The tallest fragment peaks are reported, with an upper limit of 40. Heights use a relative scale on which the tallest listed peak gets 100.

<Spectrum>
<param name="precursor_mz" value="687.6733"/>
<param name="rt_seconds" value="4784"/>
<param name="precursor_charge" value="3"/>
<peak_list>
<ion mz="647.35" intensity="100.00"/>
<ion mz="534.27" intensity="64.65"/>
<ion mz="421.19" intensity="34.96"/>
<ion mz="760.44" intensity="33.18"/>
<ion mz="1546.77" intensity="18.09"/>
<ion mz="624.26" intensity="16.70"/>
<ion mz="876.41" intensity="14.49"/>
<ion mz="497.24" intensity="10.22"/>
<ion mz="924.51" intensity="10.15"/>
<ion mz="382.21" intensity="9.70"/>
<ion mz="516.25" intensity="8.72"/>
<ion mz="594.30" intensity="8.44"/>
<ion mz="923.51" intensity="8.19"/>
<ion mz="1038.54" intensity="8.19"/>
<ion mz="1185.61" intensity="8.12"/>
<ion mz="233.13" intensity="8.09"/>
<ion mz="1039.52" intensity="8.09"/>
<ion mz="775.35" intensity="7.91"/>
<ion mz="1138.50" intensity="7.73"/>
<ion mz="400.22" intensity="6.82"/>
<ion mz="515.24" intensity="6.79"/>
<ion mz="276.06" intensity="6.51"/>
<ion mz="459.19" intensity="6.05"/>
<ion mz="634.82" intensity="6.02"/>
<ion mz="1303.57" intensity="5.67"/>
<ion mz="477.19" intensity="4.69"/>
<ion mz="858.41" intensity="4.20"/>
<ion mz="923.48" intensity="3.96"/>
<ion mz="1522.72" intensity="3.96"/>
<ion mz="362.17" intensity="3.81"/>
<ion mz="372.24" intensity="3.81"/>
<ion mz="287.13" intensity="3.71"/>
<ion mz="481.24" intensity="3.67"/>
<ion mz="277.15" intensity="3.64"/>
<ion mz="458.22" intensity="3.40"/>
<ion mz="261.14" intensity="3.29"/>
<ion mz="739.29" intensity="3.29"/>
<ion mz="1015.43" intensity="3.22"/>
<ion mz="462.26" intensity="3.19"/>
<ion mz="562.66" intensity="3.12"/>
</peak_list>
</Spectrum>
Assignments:
ion	m/z
y3 +C(cam)NK	421.19
y4 +L	534.27
y5 +L	647.35
y6 +L	760.44
y7 +Y	923.51
y7(2+)	462.26
y8 +D	1038.54
y9 +F	1185.61
y12 +PYT	1546.77
b4	287.13
b5 +L	400.22
b6 +D	515.24
b8 +PY	775.35
b9 +T	876.41
b11 +FD	1138.50
y10-H2O(2+)	634.82
b5-H2O	382.21
b6-H2O	497.24
b7-H2O	594.30
b9-H2O	858.41
int. YL	277.15
int. PYT	362.17
int. DPYT	477.19
int. PYTFD	624.26
Possible sequences:
1. GGTALDPYTFDYLLLC(cam)NK - 99%
PTMs: carbamidomethylation on C16
Chemical formula: C94H141N21O29S
Mass error: +2.7 ppm
Matched intensity: 82%
Precursor neutral mass: 2059.998 Da

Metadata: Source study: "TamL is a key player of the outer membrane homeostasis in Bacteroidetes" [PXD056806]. Sample origin: Flavobacterium johnsoniae. Recorded for this sample: medium: CYE medium. Protease for the digest: trypsin. Acquisition was done on timsTOF Pro.